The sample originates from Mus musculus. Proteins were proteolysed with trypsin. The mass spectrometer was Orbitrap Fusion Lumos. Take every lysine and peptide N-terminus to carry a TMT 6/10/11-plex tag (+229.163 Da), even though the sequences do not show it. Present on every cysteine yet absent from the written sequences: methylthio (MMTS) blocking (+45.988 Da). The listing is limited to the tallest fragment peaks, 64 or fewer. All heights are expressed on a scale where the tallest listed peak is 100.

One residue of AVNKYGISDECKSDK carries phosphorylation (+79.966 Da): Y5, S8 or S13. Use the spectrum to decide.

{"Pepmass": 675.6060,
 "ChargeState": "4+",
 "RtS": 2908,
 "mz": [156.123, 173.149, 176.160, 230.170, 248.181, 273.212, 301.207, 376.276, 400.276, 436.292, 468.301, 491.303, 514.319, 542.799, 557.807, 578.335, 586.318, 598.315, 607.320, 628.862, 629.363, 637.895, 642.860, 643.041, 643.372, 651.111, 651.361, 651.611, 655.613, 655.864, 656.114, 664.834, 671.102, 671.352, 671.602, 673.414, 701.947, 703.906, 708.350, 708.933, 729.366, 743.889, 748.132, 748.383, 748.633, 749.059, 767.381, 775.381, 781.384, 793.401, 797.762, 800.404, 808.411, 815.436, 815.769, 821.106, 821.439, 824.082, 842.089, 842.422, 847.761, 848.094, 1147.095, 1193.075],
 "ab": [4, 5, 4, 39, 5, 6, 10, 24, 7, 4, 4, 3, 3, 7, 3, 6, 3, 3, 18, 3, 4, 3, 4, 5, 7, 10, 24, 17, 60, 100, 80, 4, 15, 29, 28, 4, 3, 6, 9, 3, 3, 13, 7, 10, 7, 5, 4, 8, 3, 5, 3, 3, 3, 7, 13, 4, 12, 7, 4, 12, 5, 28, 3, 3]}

Assigned site Y5: AVNKY[Phospho]GISDECKSDK. Y5, not S8, is consistent with b_7++ at 642.860, y_8++ at 708.350 and y_10++ at 793.401. The site that agrees with y_6++ at 607.320, y_8++ at 708.350 and b_9++ at 743.889 is Y5 and not S13.

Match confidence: 99%
Marked peaks:
230.170: tag ion
671.352: precursor-NH3++++
671.602: precursor-NH3++++ iso1
651.361: precursor-H3PO4++++ iso1
376.276: y_1
607.320: y_6++
651.611: precursor-H3PO4++++ iso2
671.102: precursor-H2O++++
743.889: b_9++
301.207: b_1
651.111: precursor-H3PO4++++
708.350: y_8++
775.381: b_14+++
542.799: y_5++
400.276: b_2
578.335: y_3
273.212: a_1
793.401: y_10++
436.292: b_4++
642.860: b_7++
767.381: y_13+++
664.834: y_7++
468.301: y_4++
800.404: y_14+++
808.411: b_10++
514.319: b_3
729.366: y_12+++
586.318: b_6++
598.315: y_6-H2O++
557.807: b_5++
491.303: y_2